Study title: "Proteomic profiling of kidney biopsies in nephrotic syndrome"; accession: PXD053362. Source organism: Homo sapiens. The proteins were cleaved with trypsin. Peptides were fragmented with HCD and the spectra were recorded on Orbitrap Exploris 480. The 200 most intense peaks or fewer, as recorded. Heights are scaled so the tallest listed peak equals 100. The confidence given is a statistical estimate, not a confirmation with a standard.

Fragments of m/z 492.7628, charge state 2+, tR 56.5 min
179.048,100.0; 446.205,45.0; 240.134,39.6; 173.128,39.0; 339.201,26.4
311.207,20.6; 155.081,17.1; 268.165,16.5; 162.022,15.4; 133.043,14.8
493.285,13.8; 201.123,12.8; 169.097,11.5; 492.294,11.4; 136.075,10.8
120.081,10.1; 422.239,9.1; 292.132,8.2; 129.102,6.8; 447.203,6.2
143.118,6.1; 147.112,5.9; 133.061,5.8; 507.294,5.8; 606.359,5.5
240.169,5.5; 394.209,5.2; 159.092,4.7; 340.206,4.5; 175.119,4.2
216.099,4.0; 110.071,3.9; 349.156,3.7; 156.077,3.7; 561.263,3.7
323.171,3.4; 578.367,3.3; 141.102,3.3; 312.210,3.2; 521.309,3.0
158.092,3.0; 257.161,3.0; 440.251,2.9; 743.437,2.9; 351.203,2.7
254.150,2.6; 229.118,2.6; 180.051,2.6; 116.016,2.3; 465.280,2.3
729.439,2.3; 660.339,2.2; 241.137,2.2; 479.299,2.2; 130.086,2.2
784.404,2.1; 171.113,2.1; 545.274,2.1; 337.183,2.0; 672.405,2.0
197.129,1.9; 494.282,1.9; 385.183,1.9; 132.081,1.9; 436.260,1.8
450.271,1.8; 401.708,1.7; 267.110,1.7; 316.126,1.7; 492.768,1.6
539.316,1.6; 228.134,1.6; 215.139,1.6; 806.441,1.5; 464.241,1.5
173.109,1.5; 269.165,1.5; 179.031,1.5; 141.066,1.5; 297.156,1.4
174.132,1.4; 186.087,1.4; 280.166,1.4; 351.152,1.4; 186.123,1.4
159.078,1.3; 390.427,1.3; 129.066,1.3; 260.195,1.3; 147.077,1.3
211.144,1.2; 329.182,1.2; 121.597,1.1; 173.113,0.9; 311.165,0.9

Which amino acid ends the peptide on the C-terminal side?
Cysteine, symbol C.

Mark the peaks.
179.048	y1 +C(+57.02)
292.132	y2 +I
349.156	y3 +G
446.205	y4 +P
545.274	y5 +V
784.404	y8 +PAA
201.123	b2 +TV
440.251	b5 +PAA
539.316	b6 +V
280.166	b3-H2O
351.203	b4-H2O
422.239	b5-H2O
521.309	b6-H2O
173.128	a2
141.102	int PA-CO
143.118	int AV-CO
155.081	int PG
169.097	int PA
171.113	int AV
197.129	int VP
240.134	int PAA
254.150	int VPG
268.165	int VPA
339.201	int VPAA
133.043	C(cam) immonium
174.132	a2 isotope
180.051	y1 isotope
241.137	int PAA isotope
340.206	int VPAA isotope

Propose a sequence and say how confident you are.
TVPAAVPGIC(+57.02) - 0.99

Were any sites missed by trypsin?
Count: 0.

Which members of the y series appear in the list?
y1, y2, y3, y4, y5 and y8.